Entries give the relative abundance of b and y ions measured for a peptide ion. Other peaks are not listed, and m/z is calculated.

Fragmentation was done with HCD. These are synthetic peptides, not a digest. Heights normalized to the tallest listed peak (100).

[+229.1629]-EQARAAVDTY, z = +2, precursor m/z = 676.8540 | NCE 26
182.081,"2" [y1];
283.129,"3" [y2];
359.213,"3" [b1];
393.227,"1" [b5²⁺];
428.746,"1" [b6²⁺];
478.280,"4" [b7²⁺];
487.271,"3" [b2];
535.793,"100" [b8²⁺];
586.317,"13" [b9²⁺];
714.410,"1" [b4];
955.552,"1" [b7];
994.495,"2" [y9];
1070.579,"2" [b8]

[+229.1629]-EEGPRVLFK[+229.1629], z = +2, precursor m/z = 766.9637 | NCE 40
359.213,"45" [b1];
376.276,"49" [y1];
399.719,"5" [b5²⁺];
488.255,"53" [b2];
494.829,"7" [y6²⁺];
505.795,"2" [b7²⁺];
523.344,"100" [y2];
545.277,"29" [b3];
587.861,"24" [y8²⁺];
636.428,"37" [y3];
642.330,"3" [b4];
735.497,"20" [y4];
798.431,"17" [b5];
897.499,"4" [b6];
988.651,"4" [y6];
1010.583,"5" [b7];
1045.672,"17" [y7];
1157.652,"15" [b8];
1174.715,"12" [y8]

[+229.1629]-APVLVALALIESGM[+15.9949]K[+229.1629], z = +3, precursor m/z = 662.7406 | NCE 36
301.207,"4" [b1];
334.186,"2" [y4²⁺];
376.276,"24" [y1];
497.328,"9" [b3];
523.311,"9" [y2];
580.333,"38" [y3];
610.413,"58" [b4];
667.365,"49" [y4];
709.481,"40" [b5];
780.518,"100" [b6];
796.407,"47" [y5];
893.602,"18" [b7];
909.491,"27" [y6];
964.639,"40" [b8];
1022.575,"9" [y7];
1077.723,"13" [b9];
1093.612,"4" [y8]

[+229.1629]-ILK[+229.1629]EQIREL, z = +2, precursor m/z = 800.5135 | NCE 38
343.254,"100" [b1];
417.246,"27" [y3];
456.338,"32" [b2];
471.823,"19" [b4²⁺];
530.330,"16" [y4];
535.852,"56" [b5²⁺];
572.848,"13" [y7²⁺];
592.394,"36" [b6²⁺];
629.390,"23" [y8²⁺];
658.388,"65" [y5];
670.445,"87" [b7²⁺];
734.966,"59" [b8²⁺];
787.431,"23" [y6];
813.596,"20" [b3];
942.639,"35" [b4];
1070.697,"20" [b5];
1144.689,"33" [y7];
1183.781,"13" [b6];
1257.773,"88" [y8]

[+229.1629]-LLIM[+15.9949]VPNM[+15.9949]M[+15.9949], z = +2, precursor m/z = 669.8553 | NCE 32
166.053,"12" [y1];
313.089,"28" [y2];
343.254,"10" [b1];
427.132,"8" [y3];
456.338,"19" [b2];
524.184,"67" [y4];
569.422,"34" [b3];
623.253,"3" [y5];
716.458,"100" [b4];
815.526,"100" [b5];
1026.622,"11" [b7];
1173.657,"2" [b8]

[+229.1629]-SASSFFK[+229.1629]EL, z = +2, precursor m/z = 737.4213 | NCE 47
317.202,"100" [b1];
388.239,"58" [b2];
475.271,"67" [b3];
562.303,"91" [b4];
607.353,"4" [b7²⁺];
618.402,"24" [y3];
709.372,"47" [b5];
765.471,"14" [y4];
856.440,"18" [b6];
912.539,"6" [y5];
999.571,"3" [y6];
1086.603,"2" [y7];
1157.640,"3" [y8]